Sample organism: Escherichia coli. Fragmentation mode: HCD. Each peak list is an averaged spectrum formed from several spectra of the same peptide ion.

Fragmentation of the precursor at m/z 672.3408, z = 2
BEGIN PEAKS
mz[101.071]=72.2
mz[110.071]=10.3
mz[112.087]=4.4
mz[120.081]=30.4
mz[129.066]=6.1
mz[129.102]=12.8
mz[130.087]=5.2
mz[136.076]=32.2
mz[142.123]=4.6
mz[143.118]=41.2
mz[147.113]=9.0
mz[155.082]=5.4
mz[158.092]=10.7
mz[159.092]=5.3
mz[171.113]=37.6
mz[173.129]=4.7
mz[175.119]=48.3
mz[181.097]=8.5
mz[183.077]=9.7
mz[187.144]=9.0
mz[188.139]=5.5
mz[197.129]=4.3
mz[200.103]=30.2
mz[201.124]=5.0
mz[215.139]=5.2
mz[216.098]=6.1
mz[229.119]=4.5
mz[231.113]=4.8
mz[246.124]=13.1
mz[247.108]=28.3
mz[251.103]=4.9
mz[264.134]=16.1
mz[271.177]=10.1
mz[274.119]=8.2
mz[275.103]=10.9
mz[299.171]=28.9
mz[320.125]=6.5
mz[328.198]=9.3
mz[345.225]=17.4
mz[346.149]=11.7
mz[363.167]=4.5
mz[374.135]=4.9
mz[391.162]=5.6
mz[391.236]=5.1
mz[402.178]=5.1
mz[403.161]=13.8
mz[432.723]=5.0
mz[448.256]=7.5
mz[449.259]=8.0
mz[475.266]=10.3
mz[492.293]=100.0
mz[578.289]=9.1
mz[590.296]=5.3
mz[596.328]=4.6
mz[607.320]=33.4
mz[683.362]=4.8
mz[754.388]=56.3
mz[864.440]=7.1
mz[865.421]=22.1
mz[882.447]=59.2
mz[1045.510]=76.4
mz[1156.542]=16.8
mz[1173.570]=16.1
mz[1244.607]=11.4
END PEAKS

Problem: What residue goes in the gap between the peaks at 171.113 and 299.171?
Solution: Taking the difference yields 128.058, in agreement with glutamine (Q), residue mass 128.059.

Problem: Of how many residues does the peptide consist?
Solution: Number of residues: 11.

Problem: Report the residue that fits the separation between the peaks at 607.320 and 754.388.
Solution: Gap: 147.068 | Match: phenylalanine (F) | Residue mass: 147.068

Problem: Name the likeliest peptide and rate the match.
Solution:
1. VAQYQFDFGLR (prob. 0.99)

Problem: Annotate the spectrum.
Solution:
ion	m/z
Imm-Q	101.071
Imm-R-17	112.087
Imm-F	120.081
Imm-Y	136.076
a2	143.118
y1-17	158.092
b2	171.113
y1	175.119
internal-AQ	200.103
a3	271.177
b3	299.171
internal-DFG	320.125
y3-17	328.198
y3	345.225
internal-AQY	363.167
internal-QFD	391.162
y7-18^2+	432.723
y4-17	475.266
y4	492.293
y9-18^2+	578.289
b5	590.296
y5	607.320
y6	754.388
y7-18	864.440
y7-17	865.421
y7	882.447
y8	1045.510
y9-17	1156.542
y9	1173.570
y10	1244.607